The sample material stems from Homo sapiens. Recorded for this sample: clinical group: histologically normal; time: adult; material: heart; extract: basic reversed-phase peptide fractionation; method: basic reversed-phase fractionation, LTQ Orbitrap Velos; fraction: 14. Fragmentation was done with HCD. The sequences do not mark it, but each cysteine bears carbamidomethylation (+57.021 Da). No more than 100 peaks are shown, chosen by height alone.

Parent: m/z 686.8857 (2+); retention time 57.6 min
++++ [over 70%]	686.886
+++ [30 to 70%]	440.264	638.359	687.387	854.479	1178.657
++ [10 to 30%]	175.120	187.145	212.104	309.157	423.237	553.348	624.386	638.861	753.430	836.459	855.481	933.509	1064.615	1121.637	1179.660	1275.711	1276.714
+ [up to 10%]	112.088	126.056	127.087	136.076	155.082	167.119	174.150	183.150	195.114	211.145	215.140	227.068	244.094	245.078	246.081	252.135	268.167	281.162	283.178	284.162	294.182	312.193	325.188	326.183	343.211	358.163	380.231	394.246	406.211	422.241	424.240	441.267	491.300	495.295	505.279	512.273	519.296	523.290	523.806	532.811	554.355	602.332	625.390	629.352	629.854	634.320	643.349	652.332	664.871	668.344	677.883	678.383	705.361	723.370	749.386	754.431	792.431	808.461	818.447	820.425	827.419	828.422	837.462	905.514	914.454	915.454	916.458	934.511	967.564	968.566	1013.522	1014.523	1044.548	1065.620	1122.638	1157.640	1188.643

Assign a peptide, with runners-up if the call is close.
PPGGPLTEALPPAR
Estimated probability: 99%
Other possibilities: none

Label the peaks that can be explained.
{"112.088": "immonium R-NH3", "127.087": "int. PG-CO", "155.082": "int. PG", "167.119": "a2", "175.120": "y1", "183.150": "int. PL-CO", "187.145": "int. LT-CO", "195.114": "b2", "211.145": "int. PL", "212.104": "int. PGG", "215.140": "int. LT", "252.135": "b3", "268.167": "int. GPL", "281.162": "a4", "294.182": "int. PLT-H2O", "309.157": "b4", "312.193": "int. PLT", "325.188": "int. GGPL", "326.183": "y3-NH3", "343.211": "y3", "406.211": "b5", "422.241": "int. PGGPL", "423.237": "y4-NH3", "424.240": "y4-NH3 isotope", "440.264": "y4", "441.267": "y4 isotope", "491.300": "a6", "512.273": "int. PLTEA", "519.296": "b6", "523.290": "int. PGGPLT", "523.806": "y10-H2O^2", "532.811": "y10^2", "553.348": "y5", "554.355": "y5 isotope", "602.332": "b7-H2O", "624.386": "y6", "625.390": "y6 isotope", "629.352": "y13-H2O^2", "629.854": "y13-H2O^2 isotope", "638.359": "y13^2", "638.861": "y13^2 isotope", "677.883": "precursor-H2O^2", "678.383": "precursor-H2O^2 isotope", "686.886": "precursor^2", "687.387": "precursor^2 isotope", "749.386": "b8", "753.430": "y7", "754.431": "y7 isotope", "792.431": "a9", "820.425": "b9", "836.459": "y8-H2O", "837.462": "y8-H2O isotope", "854.479": "y8", "855.481": "y8 isotope", "905.514": "a10", "933.509": "b10", "934.511": "b10 isotope", "967.564": "y9", "968.566": "y9 isotope", "1064.615": "y10", "1065.620": "y10 isotope", "1121.637": "y11", "1122.638": "y11 isotope", "1178.657": "y12", "1179.660": "y12 isotope", "1275.711": "y13", "1276.714": "y13 isotope"}

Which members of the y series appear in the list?
y1, y3, y4, y5, y6, y7, y8, y9, y10, y11, y12 and y13.

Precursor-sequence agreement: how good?
The error is +4.2 ppm, given a calculated m/z of 686.8828.

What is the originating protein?
NADH dehydrogenase [ubiquinone] 1 beta subcomplex subunit 9 (NDUFB9, Q9Y6M9), residues 145 to 158.

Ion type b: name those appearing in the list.
b2, b3, b4, b5, b6, b8, b9 and b10.